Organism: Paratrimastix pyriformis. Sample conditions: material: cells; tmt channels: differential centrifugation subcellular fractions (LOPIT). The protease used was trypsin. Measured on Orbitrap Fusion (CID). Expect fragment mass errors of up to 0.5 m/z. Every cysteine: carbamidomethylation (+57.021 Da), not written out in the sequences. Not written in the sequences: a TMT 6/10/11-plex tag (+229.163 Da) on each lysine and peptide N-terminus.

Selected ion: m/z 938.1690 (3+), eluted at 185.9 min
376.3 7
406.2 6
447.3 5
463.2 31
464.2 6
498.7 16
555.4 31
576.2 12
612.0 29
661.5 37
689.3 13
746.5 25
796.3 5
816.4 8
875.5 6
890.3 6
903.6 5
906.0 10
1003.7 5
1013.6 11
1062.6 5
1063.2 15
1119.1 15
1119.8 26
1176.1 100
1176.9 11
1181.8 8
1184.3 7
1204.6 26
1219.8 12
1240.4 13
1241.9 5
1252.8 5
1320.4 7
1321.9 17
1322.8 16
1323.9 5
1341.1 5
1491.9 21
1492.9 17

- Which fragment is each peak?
  y(3) 406.2
y(4) 463.2
y(5) 576.2
y(6) 689.3
y(8) 903.6
y(10) 1181.8
y(11) 1252.8
y(14) 1491.9
y(14)^2+ 746.5
y(15)^2+ 796.3
b(7)^2+ 498.7
b(8)^2+ 555.4
b(9)^2+ 612.0
b(10) 1321.9
b(10)^2+ 661.5
b(14)^2+ 816.4
b(15)^2+ 890.3
b(18)^2+ 1062.6
b(19)^2+ 1119.1
b(20)^2+ 1176.1
b(21)^2+ or b(9)-18 1204.6
y(4) iso1 464.2
b(10) iso1 1322.8
y(14) iso1 1492.9

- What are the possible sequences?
  DHIVMGNIIVPAAAFMDVLLGACR (prob. 99%)

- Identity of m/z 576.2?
  m/z 576.2 corresponds to y(5), i.e. the last 5 residues (LGACR), charge 1+.

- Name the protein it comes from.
  Narbonolide/10-deoxymethynolide synthase PikA1 (PAPYR_8948, A0ABQ8U9J5), residues 3791 to 3814.